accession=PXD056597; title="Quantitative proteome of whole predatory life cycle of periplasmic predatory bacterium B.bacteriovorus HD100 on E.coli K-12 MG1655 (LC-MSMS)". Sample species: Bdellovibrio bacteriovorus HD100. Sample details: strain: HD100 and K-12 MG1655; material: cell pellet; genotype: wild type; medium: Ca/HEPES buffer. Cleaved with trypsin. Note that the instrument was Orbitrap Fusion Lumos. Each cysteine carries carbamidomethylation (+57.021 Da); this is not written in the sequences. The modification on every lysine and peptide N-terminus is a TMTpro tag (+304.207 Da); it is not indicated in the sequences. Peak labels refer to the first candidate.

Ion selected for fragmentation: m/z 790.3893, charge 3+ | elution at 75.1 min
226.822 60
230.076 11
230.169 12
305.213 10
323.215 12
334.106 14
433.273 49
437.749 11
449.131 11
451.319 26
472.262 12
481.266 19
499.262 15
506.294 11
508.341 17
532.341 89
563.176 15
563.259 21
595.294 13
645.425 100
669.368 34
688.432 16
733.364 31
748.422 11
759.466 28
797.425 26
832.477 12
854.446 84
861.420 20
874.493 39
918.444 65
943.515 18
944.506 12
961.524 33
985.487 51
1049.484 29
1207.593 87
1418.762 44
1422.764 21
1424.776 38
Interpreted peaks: y5 (563.26); y7 +GI (733.36); y9 +GA (861.42); y10 +G (918.44); y11 +M (1049.48); b1 +Q (433.27); b2 +V (532.34); b3 +I (645.43); b4 +N (759.47); b5 +D (874.49); b6 +S (961.52); b8 +MD (1207.59); y5-CH4SO (499.26); y7-CH4SO (669.37); y9-CH4SO (797.43); y10-CH4SO (854.45); y11-CH4SO (985.49); b6-H2O (943.52); b6-NH3 (944.51); ND internal (230.08); DSM internal (334.11); DSMD internal (449.13); whole tag (305.21)
Best hit: QVINDSMDIMGGAGISM[+15.9949]GPR
Confidence in the match: high
Calculated monoisotopic mass: 2368.1510 Da | Error: -2.1 ppm | Intensity explained: 72% | Cleavages seen: 12 of 19 | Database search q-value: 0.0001 | Source protein: Acyl-coenzyme A dehydrogenase (Bd2174, Q6ML47) | Residues: 470-489 | Measured neutral mass: 2368.146 Da | Residues whose order the peaks leave open: M7-D8, G12-A13, G14-I15, S16-R20